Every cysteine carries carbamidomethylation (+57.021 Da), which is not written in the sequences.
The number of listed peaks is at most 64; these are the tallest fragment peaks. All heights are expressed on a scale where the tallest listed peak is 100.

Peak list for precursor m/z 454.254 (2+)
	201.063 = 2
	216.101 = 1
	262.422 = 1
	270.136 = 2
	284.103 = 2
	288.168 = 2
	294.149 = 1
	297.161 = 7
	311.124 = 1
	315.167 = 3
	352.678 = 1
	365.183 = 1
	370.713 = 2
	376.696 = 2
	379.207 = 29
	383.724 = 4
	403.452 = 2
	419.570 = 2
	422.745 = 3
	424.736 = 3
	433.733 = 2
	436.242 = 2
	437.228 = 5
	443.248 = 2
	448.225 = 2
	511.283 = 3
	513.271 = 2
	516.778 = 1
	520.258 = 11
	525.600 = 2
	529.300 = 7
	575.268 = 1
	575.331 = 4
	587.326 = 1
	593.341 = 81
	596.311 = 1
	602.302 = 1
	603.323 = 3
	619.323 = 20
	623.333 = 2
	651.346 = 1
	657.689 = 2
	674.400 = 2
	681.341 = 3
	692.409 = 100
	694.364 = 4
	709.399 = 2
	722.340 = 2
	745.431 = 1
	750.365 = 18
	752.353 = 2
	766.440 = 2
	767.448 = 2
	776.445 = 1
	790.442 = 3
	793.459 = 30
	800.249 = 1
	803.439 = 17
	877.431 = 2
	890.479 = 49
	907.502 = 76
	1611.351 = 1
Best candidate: NTVK(hib)GFR
Match confidence: 90%
Not ruled out: none close
Mods: hydroxyisobutyrylation on K4 | Chemical formula: C40H66N12O12 | Calculated monoisotopic mass: 906.4923 Da | Source protein: Signal transducer and activator of transcription 1 (Stat1, P42225) | Location: 372-378 | Species: Mus musculus | Observed mass: 906.493 Da
Fragment matches:
216.101  b2
315.167  b3
379.207  y3
511.283  b4-H2O
529.300  b4
575.331  y4-H2O
593.341  y4
692.409  y5
793.459  y6
907.502  precursor

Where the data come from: The analysed material came from Mus musculus. Recorded for this sample: material: kidney. For digestion, trypsin was used. The peptides were measured on timsTOF Pro. Multiply charged fragments may be listed at their singly charged m/z, since the data were charge-deconvoluted.